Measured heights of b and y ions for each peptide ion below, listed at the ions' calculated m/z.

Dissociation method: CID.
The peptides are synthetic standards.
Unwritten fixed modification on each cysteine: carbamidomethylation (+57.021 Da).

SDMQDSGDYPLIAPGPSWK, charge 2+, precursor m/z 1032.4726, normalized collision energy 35
• 333.192 — 1 "y2"
• 462.165 — 1 "b4"
• 517.277 — 3 "y4"
• 574.298 — 5 "y5"
• 577.192 — 9 "b5"
• 664.224 — 6 "b6"
• 671.351 — 96 "y6"
• 672.353 — 25 "y12^2+"
• 721.246 — 3 "b7"
• 742.388 — 100 "y7"
• 744.380 — 4 "y14^2+"
• 801.894 — 4 "y15^2+"
• 836.273 — 14 "b8"
• 855.472 — 9 "y8"
• 865.923 — 8 "y16^2+"
• 931.443 — 10 "y17^2+"
• 968.556 — 35 "y9"
• 988.957 — 4 "y18^2+"
• 999.336 — 54 "b9"
• 1065.609 — 55 "y10"
• 1096.389 — 4 "b10"
• 1209.473 — 13 "b11"
• 1228.672 — 22 "y11"
• 1322.557 — 52 "b12"
• 1343.699 — 3 "y12"
• 1393.594 — 57 "b13"
• 1400.721 — 10 "y13"
• 1487.753 — 5 "y14"
• 1547.668 — 1 "b15"
• 1602.780 — 7 "y15"
• 1644.721 — 2 "b16"
• 1731.753 — 1 "b17"
• 1917.832 — 3 "b18"

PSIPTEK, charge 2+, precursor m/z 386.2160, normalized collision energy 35
• 147.113 — 6 "y1"
• 185.092 — 28 "b2"
• 237.632 — 1 "y4^2+"
• 276.155 — 2 "y2"
• 294.174 — 1 "y5^2+"
• 298.176 — 15 "b3"
• 377.203 — 59 "y3"
• 395.229 — 1 "b4"
• 474.256 — 100 "y4"
• 496.277 — 1 "b5"
• 587.340 — 52 "y5"
• 625.319 — 6 "b6"
• 674.372 — 62 "y6"

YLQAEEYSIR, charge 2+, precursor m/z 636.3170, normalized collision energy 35
• 277.155 — 20 "b2"
• 288.203 — 7 "y2"
• 334.174 — 1 "y5^2+"
• 375.235 — 30 "y3"
• 398.695 — 1 "y6^2+"
• 405.213 — 28 "b3"
• 434.214 — 1 "y7^2+"
• 476.250 — 16 "b4"
• 498.243 — 65 "y8^2+"
• 538.298 — 29 "y4"
• 554.785 — 8 "y9^2+"
• 605.293 — 17 "b5"
• 667.341 — 35 "y5"
• 734.336 — 14 "b6"
• 796.384 — 48 "y6"
• 867.421 — 100 "y7"
• 897.399 — 12 "b7"
• 984.431 — 5 "b8"
• 995.479 — 77 "y8"
• 1097.515 — 4 "b9"
• 1108.563 — 1 "y9"

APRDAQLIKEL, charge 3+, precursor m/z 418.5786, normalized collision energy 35
• 132.102 — 3 "y1"
• 169.097 — 1 "b2"
• 195.123 — 1 "y3^2+"
• 220.616 — 2 "b4^2+"
• 251.665 — 9 "y4^2+"
• 256.135 — 6 "b5^2+"
• 261.145 — 2 "y2"
• 308.207 — 26 "y5^2+"
• 320.164 — 51 "b6^2+"
• 325.198 — 1 "b3"
• 372.237 — 4 "y6^2+"
• 376.706 — 51 "b7^2+"
• 389.239 — 66 "y3"
• 407.755 — 2 "y7^2+"
• 433.248 — 6 "b8^2+"
• 440.225 — 8 "b4"
• 497.296 — 3 "b9^2+"
• 502.324 — 100 "y4"
• 511.262 — 15 "b5"
• 543.319 — 7 "y9^2+"
• 561.817 — 31 "b10^2+"
• 591.846 — 12 "y10^2+"
• 615.408 — 69 "y5"
• 639.321 — 32 "b6"
• 743.466 — 1 "y6"
• 752.405 — 9 "b7"
• 814.503 — 1 "y7"
• 865.489 — 2 "b8"
• 993.584 — 1 "b9"

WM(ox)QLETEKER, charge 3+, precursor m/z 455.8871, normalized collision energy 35
• 175.119 — 8 "y1"
• 216.632 — 4 "y3^2+"
• 281.153 — 3 "y4^2+"
• 304.162 — 7 "y2"
• 331.677 — 59 "y5^2+"
• 334.122 — 15 "b2"
• 396.198 — 11 "y6^2+"
• 432.257 — 12 "y3"
• 452.740 — 2 "y7^2+"
• 462.181 — 1 "b3"
• 516.770 — 69 "y8^2+"
• 531.750 — 2 "b8^2+"
• 561.299 — 5 "y4"
• 575.265 — 4 "b4"
• 590.287 — 100 "y9^2+"
• 596.271 — 5 "b9^2+"
• 662.347 — 12 "y5"
• 704.307 — 6 "b5"
• 791.389 — 4 "y6"
• 805.355 — 1 "b6"
• 904.473 — 1 "y7"
• 934.398 — 1 "b7"
• 1062.492 — 1 "b8"

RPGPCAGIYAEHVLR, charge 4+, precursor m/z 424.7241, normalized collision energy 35
• 127.584 — 1 "b2^2+"
• 156.095 — 1 "b3^2+"
• 175.119 — 1 "y1"
• 194.139 — 1 "y3^2+"
• 242.142 — 1 "y6^3+"
• 254.161 — 19 "b2"
• 262.669 — 1 "y4^2+"
• 284.637 — 1 "b5^2+"
• 288.203 — 1 "y2"
• 296.496 — 1 "y7^3+"
• 311.183 — 1 "b3"
• 320.155 — 2 "b6^2+"
• 327.190 — 1 "y5^2+"
• 334.191 — 1 "y8^3+"
• 348.666 — 1 "b7^2+"
• 353.198 — 1 "y9^3+"
• 362.709 — 1 "y6^2+"
• 376.877 — 1 "y10^3+"
• 387.271 — 1 "y3"
• 405.208 — 2 "b8^2+"
• 408.235 — 1 "b4"
• 430.220 — 1 "y11^3+"
• 437.208 — 1 "b12^3+"
• 444.240 — 2 "y7^2+"
• 462.571 — 1 "y12^3+"
• 470.231 — 1 "b13^3+"
• 481.578 — 100 "y13^3+"
• 486.740 — 1 "b9^2+"
• 500.782 — 1 "y8^2+"
• 507.926 — 1 "b14^3+"
• 522.258 — 1 "b10^2+"
• 524.330 — 1 "y4"
• 529.293 — 4 "y9^2+"
• 564.812 — 3 "y10^2+"
• 568.266 — 1 "b5"
• 586.779 — 1 "b11^2+"
• 639.303 — 1 "b6"
• 644.827 — 1 "y11^2+"
• 653.373 — 1 "y5"
• 655.309 — 1 "b12^2+"
• 693.353 — 1 "y12^2+"
• 696.325 — 1 "b7"
• 724.410 — 1 "y6"
• 761.385 — 1 "b14^2+"
• 809.409 — 1 "b8"
• 887.473 — 1 "y7"

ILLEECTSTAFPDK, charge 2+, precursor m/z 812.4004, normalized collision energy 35
• 227.175 — 1 "b2"
• 262.140 — 3 "y2"
• 340.259 — 5 "b3"
• 359.193 — 100 "y3"
• 383.193 — 1 "y7^2+"
• 469.302 — 5 "b4"
• 506.261 — 57 "y4"
• 577.298 — 13 "y5"
• 578.253 — 5 "y10^2+"
• 598.345 — 8 "b5"
• 642.774 — 1 "y11^2+"
• 678.346 — 16 "y6"
• 699.316 — 50 "y12^2+"
• 755.858 — 7 "y13^2+"
• 758.375 — 16 "b6"
• 765.378 — 18 "y7"
• 859.423 — 6 "b7"
• 866.425 — 19 "y8"
• 946.455 — 5 "b8"
• 1026.456 — 33 "y9"
• 1047.503 — 5 "b9"
• 1118.540 — 27 "b10"
• 1155.499 — 32 "y10"
• 1265.608 — 73 "b11"
• 1284.541 — 30 "y11"
• 1362.661 — 1 "b12"
• 1397.625 — 24 "y12"
• 1477.688 — 3 "b13"
• 1510.709 — 1 "y13"

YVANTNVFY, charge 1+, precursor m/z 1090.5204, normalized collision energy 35
• 329.150 — 1 "y2"
• 334.176 — 1 "b3"
• 428.218 — 1 "y3"
• 448.219 — 5 "b4"
• 542.261 — 4 "y4"
• 549.267 — 8 "b5"
• 643.309 — 3 "y5"
• 663.310 — 13 "b6"
• 757.352 — 8 "y6"
• 762.378 — 100 "b7"
• 828.389 — 18 "y7"
• 909.446 — 70 "b8"
• 927.457 — 1 "y8"

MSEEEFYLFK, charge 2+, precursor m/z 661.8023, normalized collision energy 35
• 219.080 — 16 "b2"
• 294.181 — 30 "y2"
• 348.122 — 13 "b3"
• 359.202 — 2 "y5^2+"
• 407.265 — 43 "y3"
• 477.165 — 23 "b4"
• 488.245 — 4 "y7^2+"
• 552.766 — 18 "y8^2+"
• 570.329 — 79 "y4"
• 596.282 — 31 "y9^2+"
• 606.208 — 32 "b5"
• 717.397 — 77 "y5"
• 753.276 — 24 "b6"
• 846.440 — 80 "y6"
• 916.339 — 26 "b7"
• 975.482 — 87 "y7"
• 1029.423 — 27 "b8"
• 1104.525 — 100 "y8"
• 1176.492 — 25 "b9"
• 1191.557 — 82 "y9"